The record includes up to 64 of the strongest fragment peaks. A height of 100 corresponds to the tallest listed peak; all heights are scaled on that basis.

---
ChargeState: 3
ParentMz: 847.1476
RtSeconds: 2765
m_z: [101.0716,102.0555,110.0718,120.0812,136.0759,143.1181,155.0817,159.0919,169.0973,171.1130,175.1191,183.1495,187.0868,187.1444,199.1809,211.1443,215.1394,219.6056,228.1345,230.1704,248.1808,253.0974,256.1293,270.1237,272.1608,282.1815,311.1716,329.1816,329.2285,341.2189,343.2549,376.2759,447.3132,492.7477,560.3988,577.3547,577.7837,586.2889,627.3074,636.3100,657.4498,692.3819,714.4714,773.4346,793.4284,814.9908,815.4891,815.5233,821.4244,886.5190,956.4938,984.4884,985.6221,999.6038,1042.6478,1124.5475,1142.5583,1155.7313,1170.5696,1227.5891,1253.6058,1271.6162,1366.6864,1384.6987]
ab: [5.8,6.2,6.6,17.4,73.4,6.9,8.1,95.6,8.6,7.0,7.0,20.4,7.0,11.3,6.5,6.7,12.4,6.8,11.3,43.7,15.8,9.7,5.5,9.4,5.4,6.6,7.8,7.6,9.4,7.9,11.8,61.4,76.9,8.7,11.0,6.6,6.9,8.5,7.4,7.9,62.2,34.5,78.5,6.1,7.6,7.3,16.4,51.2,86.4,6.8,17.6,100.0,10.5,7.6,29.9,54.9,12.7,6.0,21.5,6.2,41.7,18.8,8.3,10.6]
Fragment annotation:
376.28 y1 +K[TMT6plex]
447.31 y2 +A
560.40 y3 +I
657.45 y4 +P
329.23 y4++
714.47 y5 +G
815.52 y6 +T
985.62 y8 +GI
1042.65 y9 +G
1155.73 y10 +I
343.25 b1 +[TMT6plex]-I
577.35 b3 +SF
692.38 b4 +D
821.42 b5 +E
984.49 b6 +Y
1170.57 b7 +W
1271.62 b8 +T
1384.70 b9 +L
1253.61 b8-H2O
1366.69 b9-H2O
793.43 a5
956.49 a6
143.12 int(IG-CO)
155.08 int(GP)
171.11 int(IG)
183.15 int(PI-CO)
187.14 int(TL-CO)
211.14 int(PI)
215.14 int(TL)
228.13 int(IGG)
256.13 int(TGP)
272.16 int(GIT)
282.18 int(PIA)
329.18 int(GGIT)
341.22 int(LIGG)
102.06 imm. E
120.08 imm. F
136.08 imm. Y
159.09 imm. W
230.17 tag ion
Best match: [TMT6plex]-ISFDEYWTLIGGITGPIAK[TMT6plex], probability 0.99
Mods: a TMT 6/10/11-plex tag on the N-terminus and a TMT 6/10/11-plex tag on K19; Chemical formula: C115[13C]8H189N23[15N]2O32; Monoisotopic mass: 2538.4140 Da; Error: +2.8 ppm; Intensity explained: 82%; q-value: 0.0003; Source protein: Protein S100-A16 (S100A16, Q96FQ6); Protein's organism: Homo sapiens; Precursor neutral mass: 2538.421 Da

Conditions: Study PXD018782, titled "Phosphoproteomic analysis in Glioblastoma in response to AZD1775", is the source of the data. Taxon: Homo sapiens. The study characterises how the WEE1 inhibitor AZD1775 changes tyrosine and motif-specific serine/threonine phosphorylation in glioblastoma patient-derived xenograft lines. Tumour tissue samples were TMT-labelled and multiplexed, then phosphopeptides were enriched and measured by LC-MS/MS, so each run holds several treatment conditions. Digestion was done with trypsin. The data were collected using HCD fragmentation.